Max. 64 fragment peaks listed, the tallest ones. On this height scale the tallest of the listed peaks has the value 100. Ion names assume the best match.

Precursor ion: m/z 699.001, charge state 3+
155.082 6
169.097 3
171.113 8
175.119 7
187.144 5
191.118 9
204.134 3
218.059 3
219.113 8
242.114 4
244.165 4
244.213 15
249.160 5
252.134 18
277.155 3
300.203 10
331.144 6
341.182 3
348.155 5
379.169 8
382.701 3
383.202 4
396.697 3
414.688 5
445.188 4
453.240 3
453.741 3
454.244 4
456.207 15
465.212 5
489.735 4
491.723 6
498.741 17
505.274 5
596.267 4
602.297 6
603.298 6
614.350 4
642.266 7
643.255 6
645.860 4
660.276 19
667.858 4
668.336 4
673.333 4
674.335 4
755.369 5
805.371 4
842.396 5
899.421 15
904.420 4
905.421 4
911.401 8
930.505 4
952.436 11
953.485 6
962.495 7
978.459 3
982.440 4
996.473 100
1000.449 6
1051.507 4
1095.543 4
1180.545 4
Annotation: y1 +R at 175.12; y5 at 505.27; y6 +Y at 668.34; y7 +S at 755.37; y8 +S at 842.40; y9 +G at 899.42; y10 +P at 996.47; y10 2+ at 498.74; y11 +V at 1095.54; b2 +C[Carbamidomethyl]G at 218.06; b3 +I at 331.14; b4 +N at 445.19; b6 +SQ at 660.28; b10 at 1000.45; y10-H2O at 978.46; y10-H2O 2+ at 489.74; b6-H2O at 642.27; b6-NH3 at 643.26; b9-H2O at 911.40; b10-H2O at 982.44; PG internal at 155.08; PA internal at 169.10; GI internal at 171.11; PGS internal at 242.11; PATA internal at 341.18
Putative peptide: C[Carbamidomethyl]GINSQPATAVPGSSYASTAR
Confidence: 0.99
Modified residues: carbamidomethylation on C1
Elemental formula: C86H139N27O32S
Bond coverage: 12 of 20
Neutral mass: 2093.981 Da

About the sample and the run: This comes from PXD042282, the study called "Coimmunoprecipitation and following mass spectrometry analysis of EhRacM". This sample is of Entamoeba histolytica HM-1:IMSS origin. Sample conditions: strain: HM-1:IMSS; material: trophozoites; genotype: empty vector (pEhEx-HA mock); treatment: DSP crosslinking; medium: BIS medium; extract: anti-HA co-immunoprecipitation eluate. The digestion used trypsin. What were the spectra measured on? Orbitrap Fusion Lumos.